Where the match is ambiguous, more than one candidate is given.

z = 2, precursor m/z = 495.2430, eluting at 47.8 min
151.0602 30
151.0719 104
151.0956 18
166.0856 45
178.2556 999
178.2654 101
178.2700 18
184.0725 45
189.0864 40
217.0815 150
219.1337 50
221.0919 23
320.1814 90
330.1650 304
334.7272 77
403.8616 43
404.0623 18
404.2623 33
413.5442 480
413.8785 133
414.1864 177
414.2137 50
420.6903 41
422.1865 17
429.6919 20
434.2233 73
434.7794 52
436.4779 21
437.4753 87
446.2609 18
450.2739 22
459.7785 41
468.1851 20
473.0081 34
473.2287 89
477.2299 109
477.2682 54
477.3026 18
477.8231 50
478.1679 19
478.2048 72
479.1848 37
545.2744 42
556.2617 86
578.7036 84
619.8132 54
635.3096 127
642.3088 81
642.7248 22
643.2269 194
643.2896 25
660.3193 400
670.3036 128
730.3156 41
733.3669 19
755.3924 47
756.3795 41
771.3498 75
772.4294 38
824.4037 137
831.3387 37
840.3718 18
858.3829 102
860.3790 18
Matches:
1) SELPENTSL (99%)
Formula: C41H68N10O18
Intensity explained: 30%
Backbone bonds with an ion: 6 of 8
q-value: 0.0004
From protein: SAM and SH3 domain-containing protein 1 (SASH1, O94885)
Position in protein: 1062-1070
Species: Homo sapiens
Observed mass: 988.471 Da
Order taken from the database: S1-E2, P4-E5
Peak annotations: y2 at 219.1337 | y3 at 320.1814 | y4 at 434.2233 | y6 at 660.3193 | b2 at 217.0815 | b3 at 330.1650 | b5 at 556.2617 | b6 at 670.3036 | b7 at 771.3498 | b8 at 858.3829 | y6-H2O at 642.3088 | y6-NH3 at 643.2896 | y7-H2O at 755.3924 | y7-NH3 at 756.3795 | b8-H2O at 840.3718 | a2 at 189.0864

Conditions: Taxon: Homo sapiens. Sample conditions: material: brain tumor tissue; clinical group: medulloblastoma; extract: HLA class I immunoprecipitation (W6/32). The peptides were analyzed without enzymatic digestion. Measured on Orbitrap Fusion Lumos (CID).